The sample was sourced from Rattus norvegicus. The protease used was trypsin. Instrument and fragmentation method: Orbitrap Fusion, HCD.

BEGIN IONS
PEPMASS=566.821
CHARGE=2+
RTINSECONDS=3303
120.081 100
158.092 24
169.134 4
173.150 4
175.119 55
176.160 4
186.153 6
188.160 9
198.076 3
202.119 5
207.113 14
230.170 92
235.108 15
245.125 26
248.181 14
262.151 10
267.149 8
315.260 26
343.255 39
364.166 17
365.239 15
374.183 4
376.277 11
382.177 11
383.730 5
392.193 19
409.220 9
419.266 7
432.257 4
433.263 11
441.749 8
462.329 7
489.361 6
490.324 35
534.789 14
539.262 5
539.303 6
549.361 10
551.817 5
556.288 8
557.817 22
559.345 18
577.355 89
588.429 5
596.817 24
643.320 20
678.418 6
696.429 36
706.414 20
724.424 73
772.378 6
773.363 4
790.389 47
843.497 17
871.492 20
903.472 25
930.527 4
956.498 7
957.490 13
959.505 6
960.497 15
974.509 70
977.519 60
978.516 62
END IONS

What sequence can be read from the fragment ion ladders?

A precursor at m/z 566.821 with charge 2+ means a neutral mass of 1131.627 Da.

y series (read from the C-terminus; start 19.018, water plus a proton):
y1 175.119: +156.101 = R
y2 262.151: +87.032 = S
y3 409.220: +147.069 = F
y4 556.288: +147.068 = F
y5 643.320: +87.032 = S
y6 790.389: +147.069 = F
Step from the last y ion to MH+: 342.25 = L/I with the terminal +229.16

b series, read from the N-terminus, starting from a proton (1.007):
b1 343.255: +342.248 = L/I with the terminal +229.16
b2 490.324: +147.069 = F
b3 577.355: +87.031 = S
b4 724.424: +147.069 = F
b5 871.492: +147.068 = F
Final b -> MH+ less water: 243.13 = a gap (could be R + S, in either order)

Calculated mass 1131.628 Da; matched peptide [+229.1629]-LFSFFSR. The ladders do not distinguish L from I.

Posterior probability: 99%
Labelled peaks: Imm-F (120.081), intact tag (230.170), b_3 (577.355), b_4 (724.424), y_1 (175.119), y_6 (790.389), b_1 (343.255), a_4 (696.429), b_2 (490.324), a_1 (315.260), y_2-NH3 (245.125), y_1-NH3 (158.092), precursor-H2O^2 (557.817), b_5 (871.492), y_5 (643.320), b_4-H2O (706.414), y_3-NH3 (392.193), b_3-H2O (559.345), int(FSF-H2O) (364.166), a_5 (843.497), int(FS) (235.108), int(FS-CO) (207.113), int(FSF) (382.177), a_3 (549.361), y_2 (262.151), y_3 (409.220), y_4 (556.288), a_2 (462.329), y_6-H2O (772.378), y_4-NH3 (539.262), y_6-NH3 (773.363)